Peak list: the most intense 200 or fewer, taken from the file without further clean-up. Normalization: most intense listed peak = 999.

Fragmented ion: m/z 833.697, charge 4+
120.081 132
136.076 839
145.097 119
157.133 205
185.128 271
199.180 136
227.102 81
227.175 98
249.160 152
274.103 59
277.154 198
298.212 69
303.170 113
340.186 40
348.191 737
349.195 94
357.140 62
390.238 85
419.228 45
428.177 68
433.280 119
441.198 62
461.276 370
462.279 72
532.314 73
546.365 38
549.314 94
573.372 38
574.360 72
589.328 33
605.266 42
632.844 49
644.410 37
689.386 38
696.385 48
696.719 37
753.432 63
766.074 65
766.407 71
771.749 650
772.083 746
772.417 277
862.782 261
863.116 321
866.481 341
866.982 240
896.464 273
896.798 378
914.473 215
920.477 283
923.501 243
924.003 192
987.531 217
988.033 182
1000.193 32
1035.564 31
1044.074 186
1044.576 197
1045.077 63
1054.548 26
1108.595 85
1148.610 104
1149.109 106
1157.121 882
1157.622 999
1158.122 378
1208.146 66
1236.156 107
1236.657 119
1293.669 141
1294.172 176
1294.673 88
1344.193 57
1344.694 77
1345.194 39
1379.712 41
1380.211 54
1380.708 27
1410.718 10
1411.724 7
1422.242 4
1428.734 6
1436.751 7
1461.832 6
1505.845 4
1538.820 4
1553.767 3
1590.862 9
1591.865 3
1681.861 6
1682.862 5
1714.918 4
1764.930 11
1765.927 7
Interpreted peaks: 549.31 [y4+] | 589.33 [y9++] | 632.84 [y10++] | 689.39 [y11++] | 1505.85 [y12+] | 753.43 [y12++] | 866.48 [y14++] | 923.50 [y15++] | 987.53 [y16++] | 1044.07 [y17++] | 696.39 [y17+++] | 1108.60 [y18++] | 1157.12 [y19++] | 771.75 [y19+++] | 1236.16 [y21++] | 1293.67 [y22++] | 862.78 [y22+++] | 1344.19 [y23++] | 896.46 [y23+++] | 1379.71 [y24++] | 185.13 [b2+] | 348.19 [b3+] | 461.28 [b4+] | 574.36 [b5+] | 1714.92 [y14-NH3+] | 1035.56 [y17-NH3++] | 1148.61 [y19-NH3++] | 157.13 [a2+] | 433.28 [a4+] | 546.37 [a5+] | 199.18 [int(LI-CO)] | 227.10 [int(PE)] | 227.18 [int(LI)] | 249.16 [int(LY-CO)] | 274.10 [int(TN(+0.98)G)] | 277.15 [int(LY)] | 298.21 [int(LIA)] | 340.19 [int(PEL)] | 390.24 [int(LYL)] | 120.08 [immonium F] | 136.08 [immonium Y] | 349.20 [b3+ 13C] | 462.28 [b4+ 13C] | 696.72 [y17+++ 13C] | 772.08 [y19+++ 13C] | 772.42 [y19+++ 13C2] | 863.12 [y22+++ 13C] | 866.98 [y14++ 13C] | 896.80 [y23+++ 13C] | 924.00 [y15++ 13C] | 988.03 [y16++ 13C] | 1044.58 [y17++ 13C] | 1045.08 [y17++ 13C2] | 1149.11 [y19-NH3++ 13C] | 1157.62 [y19++ 13C] | 1158.12 [y19++ 13C2] | 1236.66 [y21++ 13C] | 1294.17 [y22++ 13C] | 1294.67 [y22++ 13C2] | 1344.69 [y23++ 13C] | 1345.19 [y23++ 13C2] | 1380.21 [y24++ 13C] | 1380.71 [y24++ 13C2]
Peptide candidates:
#1 ALYLIATN(+0.98)GTPELQNPEKLSPIFRDFLNR: 0.98
Modifications: deamidation on N8 | Formula: C152H239N39O45 | Calculated monoisotopic mass: 3330.7612 Da | Matched intensity: 89% | From protein: Serine/threonine-protein kinase PAK 2 (PAK2, Q13177) | Precursor neutral mass: 3330.759 Da | Order taken from the database: A1-L2, G9-T10, P16-E17, P21-D25, F26-R29

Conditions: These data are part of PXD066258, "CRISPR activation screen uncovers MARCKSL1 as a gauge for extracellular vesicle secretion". Organism(s): Homo sapiens. Digestion of the proteins employed trypsin. Frag. method: HCD.